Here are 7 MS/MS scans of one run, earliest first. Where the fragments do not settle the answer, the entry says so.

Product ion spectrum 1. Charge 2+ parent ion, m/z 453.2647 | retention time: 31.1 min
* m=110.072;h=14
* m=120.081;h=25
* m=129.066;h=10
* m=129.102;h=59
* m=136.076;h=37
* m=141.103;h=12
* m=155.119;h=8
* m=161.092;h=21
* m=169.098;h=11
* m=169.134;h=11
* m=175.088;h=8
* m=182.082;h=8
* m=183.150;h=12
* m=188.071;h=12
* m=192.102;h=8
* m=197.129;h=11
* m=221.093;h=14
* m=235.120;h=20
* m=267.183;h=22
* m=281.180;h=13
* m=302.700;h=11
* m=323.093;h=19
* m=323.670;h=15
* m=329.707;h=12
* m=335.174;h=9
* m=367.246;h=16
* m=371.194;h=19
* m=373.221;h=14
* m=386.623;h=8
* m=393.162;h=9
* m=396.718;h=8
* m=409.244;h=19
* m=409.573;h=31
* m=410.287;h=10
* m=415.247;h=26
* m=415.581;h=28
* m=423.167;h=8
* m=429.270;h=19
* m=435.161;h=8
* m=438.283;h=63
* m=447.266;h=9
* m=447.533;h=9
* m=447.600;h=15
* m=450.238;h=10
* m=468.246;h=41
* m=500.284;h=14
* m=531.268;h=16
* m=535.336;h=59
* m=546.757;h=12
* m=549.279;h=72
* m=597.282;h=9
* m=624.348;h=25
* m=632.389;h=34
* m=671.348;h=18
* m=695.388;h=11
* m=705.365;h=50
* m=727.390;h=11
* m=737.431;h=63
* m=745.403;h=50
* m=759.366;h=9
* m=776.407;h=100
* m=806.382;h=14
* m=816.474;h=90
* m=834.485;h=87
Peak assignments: 816.474 [b(8)], 438.283 [b(4)], 535.336 [b(5)], 468.246 [y(5)], 632.389 [b(6)], 371.194 [y(4)], 367.246 [b(3)], 169.098 [y(2)-18], 450.238 [y(5)-18], 410.287 [a(4)]
Hits:
- PRLAPPSPA 0.98
Matched intensity: 23%
Stretches of unproven order: P1-L3, S7-P8

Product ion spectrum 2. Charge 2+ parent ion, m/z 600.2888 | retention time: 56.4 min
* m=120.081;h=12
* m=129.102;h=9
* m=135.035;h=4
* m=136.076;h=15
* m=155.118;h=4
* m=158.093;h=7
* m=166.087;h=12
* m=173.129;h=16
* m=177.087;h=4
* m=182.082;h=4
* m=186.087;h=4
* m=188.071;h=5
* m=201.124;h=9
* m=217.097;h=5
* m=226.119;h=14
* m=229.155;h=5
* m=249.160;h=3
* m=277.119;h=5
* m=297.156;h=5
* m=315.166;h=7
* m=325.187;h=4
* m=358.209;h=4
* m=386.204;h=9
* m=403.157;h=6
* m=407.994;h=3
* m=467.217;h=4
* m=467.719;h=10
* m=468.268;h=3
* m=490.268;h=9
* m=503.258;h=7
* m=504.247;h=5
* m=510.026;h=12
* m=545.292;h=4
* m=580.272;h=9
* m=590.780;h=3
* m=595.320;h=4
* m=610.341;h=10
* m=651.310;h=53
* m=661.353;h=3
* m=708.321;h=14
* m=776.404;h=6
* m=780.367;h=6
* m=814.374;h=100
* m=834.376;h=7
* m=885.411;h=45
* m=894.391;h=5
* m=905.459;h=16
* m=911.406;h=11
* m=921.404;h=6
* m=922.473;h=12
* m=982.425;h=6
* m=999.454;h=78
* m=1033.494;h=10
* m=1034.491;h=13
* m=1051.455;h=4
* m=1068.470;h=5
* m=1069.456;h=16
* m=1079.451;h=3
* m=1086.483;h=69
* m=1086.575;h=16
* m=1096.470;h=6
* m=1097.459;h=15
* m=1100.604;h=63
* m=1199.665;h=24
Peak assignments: 814.374 [y(6)], 999.454 [y(8)], 1086.483 [y(9)], 651.310 [y(5)], 885.411 [y(7)], 1069.456 [y(9)-17], 173.129 [a(2)], 136.076 [imm(Y)], 1034.491 [b(9)], 166.087 [y(1)], 120.081 [imm(F)], 580.272 [y(4)], 201.124 [b(2)], 386.204 [b(4)], 315.166 [b(3)], 158.093 [internal-NA-28], 982.425 [y(8)-17], 776.404 [b(7)], 1068.470 [y(9)-18], 277.119 [y(2)-18], 297.156 [b(3)-18], 358.209 [a(4)], 186.087 [internal-NA]
Hits:
- LSNAYAREEF 0.99
Matched intensity: 58%
Stretches of unproven order: none

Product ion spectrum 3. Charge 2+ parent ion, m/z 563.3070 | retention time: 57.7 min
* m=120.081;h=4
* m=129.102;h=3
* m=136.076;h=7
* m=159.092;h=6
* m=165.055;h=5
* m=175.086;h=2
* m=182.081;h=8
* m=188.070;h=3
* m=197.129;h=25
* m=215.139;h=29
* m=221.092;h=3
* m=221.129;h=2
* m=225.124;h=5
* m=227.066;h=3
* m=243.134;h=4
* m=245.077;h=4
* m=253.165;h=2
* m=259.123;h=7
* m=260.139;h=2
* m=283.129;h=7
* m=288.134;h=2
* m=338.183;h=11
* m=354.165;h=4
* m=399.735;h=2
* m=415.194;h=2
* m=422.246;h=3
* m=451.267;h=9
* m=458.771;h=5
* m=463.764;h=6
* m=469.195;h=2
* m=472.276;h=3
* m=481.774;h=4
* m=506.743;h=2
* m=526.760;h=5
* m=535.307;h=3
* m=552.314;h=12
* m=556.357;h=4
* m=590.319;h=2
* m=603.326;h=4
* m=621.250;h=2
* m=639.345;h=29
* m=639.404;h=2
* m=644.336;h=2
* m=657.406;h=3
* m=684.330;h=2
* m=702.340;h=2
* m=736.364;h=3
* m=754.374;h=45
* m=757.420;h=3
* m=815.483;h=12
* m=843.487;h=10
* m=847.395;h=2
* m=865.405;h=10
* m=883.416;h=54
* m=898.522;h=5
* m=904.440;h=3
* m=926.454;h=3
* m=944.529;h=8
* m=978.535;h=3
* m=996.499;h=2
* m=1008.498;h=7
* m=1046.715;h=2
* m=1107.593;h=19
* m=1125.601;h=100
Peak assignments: 1125.601 [p], 815.483 [a(7)], 843.487 [b(7)], 944.529 [b(8)], 182.081 [y(1)], 136.076 [imm(Y)], 283.129 [y(2)], 463.764 [b(8)-18^2+], 159.092 [imm(W)], 556.357 [b(5)], 422.246 [b(7)^2+], 657.406 [b(6)]
Hits:
- GTRKLTWTY 0.90
Matched intensity: 32%
Stretches of unproven order: G1-L5
Apparently also in the isolation window: ELEDSTLRY, 2+, precursor 563.28. Ions: 243.134 [b(2)], 338.183 [y(2)], 451.267 [y(3)], 552.314 [y(4)], 639.345 [y(5)], 754.374 [y(6)], 883.416 [y(7)], 996.499 [y(8)]

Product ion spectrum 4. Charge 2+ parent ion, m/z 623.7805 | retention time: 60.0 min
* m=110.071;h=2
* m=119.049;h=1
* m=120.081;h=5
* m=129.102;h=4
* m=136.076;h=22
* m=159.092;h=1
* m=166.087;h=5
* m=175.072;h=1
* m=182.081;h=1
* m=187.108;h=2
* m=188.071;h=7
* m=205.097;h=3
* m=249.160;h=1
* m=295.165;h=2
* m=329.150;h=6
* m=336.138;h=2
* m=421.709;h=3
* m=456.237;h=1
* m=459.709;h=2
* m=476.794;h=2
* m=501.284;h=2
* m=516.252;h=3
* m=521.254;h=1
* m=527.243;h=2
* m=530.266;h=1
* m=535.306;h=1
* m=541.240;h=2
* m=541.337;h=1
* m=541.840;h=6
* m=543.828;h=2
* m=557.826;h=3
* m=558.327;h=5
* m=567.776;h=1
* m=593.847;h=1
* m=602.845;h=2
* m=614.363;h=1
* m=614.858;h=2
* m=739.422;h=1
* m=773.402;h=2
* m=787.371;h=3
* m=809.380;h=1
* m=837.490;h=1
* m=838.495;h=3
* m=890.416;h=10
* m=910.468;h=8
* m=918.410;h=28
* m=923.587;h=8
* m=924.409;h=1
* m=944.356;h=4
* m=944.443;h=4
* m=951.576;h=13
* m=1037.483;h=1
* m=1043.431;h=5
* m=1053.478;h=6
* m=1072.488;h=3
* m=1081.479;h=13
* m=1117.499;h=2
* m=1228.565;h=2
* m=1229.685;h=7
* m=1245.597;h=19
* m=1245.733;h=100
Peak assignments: 918.410 [b(9)], 136.076 [imm(Y)], 1081.479 [b(10)], 890.416 [a(9)], 329.150 [y(2)], 1053.478 [a(10)], 120.081 [imm(F)], 166.087 [y(1)], 1072.488 [y(9)], 516.252 [b(5)], 787.371 [b(8)], 541.240 [b(10)^2+], 459.709 [b(9)^2+], 175.072 [b(2)]
Hits:
- SSQGRPSSMYF 0.99
Matched intensity: 30%
Stretches of unproven order: Q3-R5, P6-S8

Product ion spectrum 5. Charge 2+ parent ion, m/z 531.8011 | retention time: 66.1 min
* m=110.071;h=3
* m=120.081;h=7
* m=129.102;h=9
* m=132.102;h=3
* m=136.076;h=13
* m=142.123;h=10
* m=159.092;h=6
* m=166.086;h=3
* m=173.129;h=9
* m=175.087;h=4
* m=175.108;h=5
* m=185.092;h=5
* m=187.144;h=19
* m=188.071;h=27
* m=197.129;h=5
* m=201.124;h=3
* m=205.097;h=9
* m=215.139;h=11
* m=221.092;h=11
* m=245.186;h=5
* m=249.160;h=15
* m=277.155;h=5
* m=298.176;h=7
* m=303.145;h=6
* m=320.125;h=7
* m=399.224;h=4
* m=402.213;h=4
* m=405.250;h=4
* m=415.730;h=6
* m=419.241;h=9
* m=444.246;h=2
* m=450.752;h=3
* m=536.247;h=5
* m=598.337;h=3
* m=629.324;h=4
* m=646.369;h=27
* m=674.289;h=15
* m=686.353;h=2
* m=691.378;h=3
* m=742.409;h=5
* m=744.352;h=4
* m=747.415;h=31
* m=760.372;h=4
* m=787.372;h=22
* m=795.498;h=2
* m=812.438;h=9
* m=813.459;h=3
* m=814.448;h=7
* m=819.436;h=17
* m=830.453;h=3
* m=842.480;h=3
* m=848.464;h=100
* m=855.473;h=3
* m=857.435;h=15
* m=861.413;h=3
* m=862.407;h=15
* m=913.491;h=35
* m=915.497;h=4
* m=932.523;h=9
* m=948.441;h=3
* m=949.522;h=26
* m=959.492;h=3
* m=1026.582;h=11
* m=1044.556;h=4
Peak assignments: 848.464 [y(7)], 747.415 [y(6)], 646.369 [y(5)], 187.144 [a(2)], 215.139 [b(2)], 419.241 [y(3)], 298.176 [b(3)-18], 120.081 [imm(F)], 415.730 [y(7)-18^2+], 197.129 [b(2)-18], 399.224 [b(4)-18], 402.213 [y(3)-17], 830.453 [y(7)-18], 166.086 [y(1)]
Hits:
- ITTTINPRF 0.99
Matched intensity: 37%
Stretches of unproven order: I1-T2, I5-N6, P7-R8
Apparently also in the isolation window: LSDKGQLDW, 2+, precursor 531.27. Ions: 201.124 [b(2)], 205.097 [y(1)], 320.125 [y(2)], 444.246 [b(4)], 629.324 [b(6)], 742.409 [b(7)], 857.435 [b(8)], 861.413 [y(7)], 948.441 [y(8)]

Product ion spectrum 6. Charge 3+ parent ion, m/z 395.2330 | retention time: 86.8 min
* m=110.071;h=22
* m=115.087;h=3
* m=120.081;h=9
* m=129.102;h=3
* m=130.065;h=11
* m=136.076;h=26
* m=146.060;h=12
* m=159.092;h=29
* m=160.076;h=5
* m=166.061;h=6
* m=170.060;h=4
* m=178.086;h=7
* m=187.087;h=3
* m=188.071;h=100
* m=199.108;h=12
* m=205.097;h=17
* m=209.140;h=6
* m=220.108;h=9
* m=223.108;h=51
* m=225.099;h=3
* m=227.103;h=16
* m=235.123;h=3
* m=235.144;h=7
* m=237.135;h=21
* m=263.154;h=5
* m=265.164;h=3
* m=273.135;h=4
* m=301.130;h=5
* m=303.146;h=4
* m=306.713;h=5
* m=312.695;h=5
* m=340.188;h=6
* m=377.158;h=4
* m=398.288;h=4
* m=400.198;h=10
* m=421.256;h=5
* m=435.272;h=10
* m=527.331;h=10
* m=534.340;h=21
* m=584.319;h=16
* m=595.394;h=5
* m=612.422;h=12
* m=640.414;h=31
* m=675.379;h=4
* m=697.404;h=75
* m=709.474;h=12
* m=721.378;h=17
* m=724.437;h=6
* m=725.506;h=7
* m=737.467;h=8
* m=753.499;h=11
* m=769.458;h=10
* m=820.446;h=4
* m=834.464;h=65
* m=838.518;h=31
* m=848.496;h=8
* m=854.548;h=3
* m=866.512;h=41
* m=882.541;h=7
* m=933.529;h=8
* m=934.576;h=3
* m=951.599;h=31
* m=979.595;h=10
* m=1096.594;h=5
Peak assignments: 866.512 [b(7)], 951.599 [a(8)], 838.518 [a(7)], 640.414 [b(5)], 159.092 [imm(W)], 205.097 [y(1)], 709.474 [a(6)], 612.422 [a(5)], 527.331 [b(4)], 979.595 [b(8)], 737.467 [b(6)], 848.496 [b(7)-18], 398.288 [b(3)], 187.087 [y(1)-18]
Hits:
- RIKELPELW 0.99
Matched intensity: 27%
Stretches of unproven order: R1-K3
Apparently also in the isolation window: SYVHYVFRL, 3+, precursor 395.21. Ions: 435.272 [y(3)], 534.340 [y(4)], 697.404 [y(5)], 834.464 [y(6)], 933.529 [y(7)], 1096.594 [y(8)]

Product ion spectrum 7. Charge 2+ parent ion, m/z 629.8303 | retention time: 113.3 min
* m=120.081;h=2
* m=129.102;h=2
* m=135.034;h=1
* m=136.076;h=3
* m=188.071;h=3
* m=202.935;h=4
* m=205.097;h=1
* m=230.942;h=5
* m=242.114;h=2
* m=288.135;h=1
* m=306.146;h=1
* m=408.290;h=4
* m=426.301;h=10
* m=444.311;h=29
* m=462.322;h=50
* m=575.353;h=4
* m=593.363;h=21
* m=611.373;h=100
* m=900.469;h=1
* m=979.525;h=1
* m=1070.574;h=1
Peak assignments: 136.076 [imm(Y)], 242.114 [b(3)-18], 120.081 [imm(F)], 1070.574 [y(9)], 900.469 [y(7)]
Hits:
- TSAVMQALKYF 0.60
- something else 0.40

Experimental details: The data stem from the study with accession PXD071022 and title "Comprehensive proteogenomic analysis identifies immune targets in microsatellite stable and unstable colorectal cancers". Taxon: Homo sapiens. Frozen tumour tissue was homogenised and lysed in CHAPS. MHC I complexes were immunoprecipitated with W6/32, eluted with acid and peptides desalted on C18 stage tips. Runs used a nanoLC Aurora 25 cm C18 column with a 106 min gradient on an Orbitrap Ascend in DDA mode. Sample details: material: primary tumor tissue (colon); clinical group: colorectal adenocarcinoma; extract: HLA class I peptides (W6/32 immunoprecipitation). Undigested sample; no protease applied. Instrument: Orbitrap Ascend.